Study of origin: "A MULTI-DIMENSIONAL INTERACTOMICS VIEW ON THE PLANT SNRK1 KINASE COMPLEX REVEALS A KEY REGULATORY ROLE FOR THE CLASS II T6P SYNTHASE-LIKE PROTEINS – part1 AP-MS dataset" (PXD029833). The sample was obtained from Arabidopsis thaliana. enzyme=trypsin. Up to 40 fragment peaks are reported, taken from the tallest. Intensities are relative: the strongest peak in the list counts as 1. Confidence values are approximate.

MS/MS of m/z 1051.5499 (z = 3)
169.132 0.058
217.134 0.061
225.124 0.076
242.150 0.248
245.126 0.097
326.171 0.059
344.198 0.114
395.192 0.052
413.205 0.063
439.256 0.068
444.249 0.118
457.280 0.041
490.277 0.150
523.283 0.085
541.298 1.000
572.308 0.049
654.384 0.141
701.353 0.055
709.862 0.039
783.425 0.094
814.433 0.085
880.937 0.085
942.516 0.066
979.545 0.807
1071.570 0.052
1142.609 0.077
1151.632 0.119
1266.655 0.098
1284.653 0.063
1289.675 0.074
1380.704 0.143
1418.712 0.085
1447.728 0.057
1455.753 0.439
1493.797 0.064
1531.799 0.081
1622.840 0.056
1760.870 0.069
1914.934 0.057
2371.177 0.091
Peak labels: b2-NH3 at 225.124; b2 at 242.150; internal PVE at 326.171; internal PFV at 344.198; internal PPAE at 395.192; internal PVEL at 439.256; y4 at 444.249; internal PFVL at 457.280; y9^2 at 490.277; y5-H2O at 523.283; y5 at 541.298; internal PFVLD at 572.308; y6 at 654.384; internal PFVLDE at 701.353; y7 at 783.425; y9 at 979.545; y11 at 1151.632; y12 at 1266.655; y23^2 at 1284.653; y13 at 1380.704; y14 at 1493.797; y15 at 1622.840
Likeliest peptide: IQPFVLDELKEAFELNDTAPVELPPAEK
Certainty: very likely, 90%
Modified residues: none
Chemical formula: C145H226N32O46
Monoisotopic mass: 3151.6329 Da
Error: -1.6 ppm
Matched intensity: 69%
Backbone bonds with an ion: 12 of 27
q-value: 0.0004
Measured neutral mass: 3151.628 Da
Residues the ladder does not order: I1-Q2, P3-V5, L6-F13, T18-A19, P20-V21, P25-K28